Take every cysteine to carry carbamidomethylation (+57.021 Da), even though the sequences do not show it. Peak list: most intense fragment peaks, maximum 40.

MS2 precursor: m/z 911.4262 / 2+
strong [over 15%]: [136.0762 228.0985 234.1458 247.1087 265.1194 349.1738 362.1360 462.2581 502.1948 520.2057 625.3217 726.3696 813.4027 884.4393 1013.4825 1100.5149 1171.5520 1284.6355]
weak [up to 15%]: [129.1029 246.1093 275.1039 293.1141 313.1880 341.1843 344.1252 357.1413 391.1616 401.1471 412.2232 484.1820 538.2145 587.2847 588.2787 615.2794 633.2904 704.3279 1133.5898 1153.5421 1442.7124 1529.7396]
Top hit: EYSGTIASEASTYLN(deam)SK
Confidence: 99%
Modified residues: deamidation on N15
Elemental formula: C78H120N18O32
Theoretical neutral mass: 1820.8316 Da
Mass error: +3.4 ppm
Peak assignments:
129.1029,y1-18
136.0762,Imm-Y
228.0985,internal SGT-18
234.1458,y2
246.1093,internal SGT
265.1194,a2
275.1039,b2-18
293.1141,b2
349.1738,y3
362.1360,b3-18
462.2581,y4
520.2057,b5-18
538.2145,b5
625.3217,y5
633.2904,b6-18
704.3279,b7-18
726.3696,y6
813.4027,y7
884.4393,y8
1013.4825,y9
1100.5149,y10
1153.5421,y11-18
1171.5520,y11
1284.6355,y12
1442.7124,y14
1529.7396,y15

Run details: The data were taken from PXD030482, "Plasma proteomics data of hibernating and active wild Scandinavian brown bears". The sample was taken from Ursus arctos arctos. Sample conditions: material: blood plasma (EDTA); extract: 50K MWCO filter permeate. The peptides result from digestion with trypsin. Instrument: Q Exactive HF (fragmentation by HCD).